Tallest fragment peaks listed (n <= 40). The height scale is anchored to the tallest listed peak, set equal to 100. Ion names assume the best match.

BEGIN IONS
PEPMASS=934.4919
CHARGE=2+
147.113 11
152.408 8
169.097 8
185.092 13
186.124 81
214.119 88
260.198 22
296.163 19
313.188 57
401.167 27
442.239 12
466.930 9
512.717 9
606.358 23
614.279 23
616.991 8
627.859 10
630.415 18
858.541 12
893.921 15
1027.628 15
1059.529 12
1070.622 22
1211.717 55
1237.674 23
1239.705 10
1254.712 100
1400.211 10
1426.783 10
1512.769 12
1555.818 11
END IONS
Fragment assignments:
- y1, 147.113
- y2, 260.198
- y6, 630.415
- y8, 858.541
- y10, 1070.622
- y12, 1254.712
- y12^2, 627.859
- b2, 214.119
- b3, 313.188
- b6, 614.279
- y12-NH3, 1237.674
- b3-NH3, 296.163
- a2, 186.124
- PS internal, 185.092
- VEGD internal, 401.167
Top candidate: NVVEGDPSPDGK[Carbamyl]GTLVIK (toss-up, 40%)

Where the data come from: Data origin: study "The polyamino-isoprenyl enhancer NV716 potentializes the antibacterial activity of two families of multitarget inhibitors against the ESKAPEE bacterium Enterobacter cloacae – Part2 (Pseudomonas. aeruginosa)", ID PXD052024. The sample material stems from Pseudomonas aeruginosa BWHPSA046. Target proteins of the cyclophostin/cyclipostin analog inhibitor probe CyC32yne were captured from a total lysate of Pseudomonas aeruginosa PAO1 by click-chemistry activity-based protein profiling. Probe-treated lysate was compared with a DMSO control lysate by label-free proteomics. Sample conditions: strain: PAO1; material: total cell lysate; extract: streptavidin enrichment of desthiobiotin-clicked proteins. Proteins were digested with trypsin. The mass spectrometer was Q Exactive Plus. Fragments with a clear isotope pattern were recalculated as singly charged ions.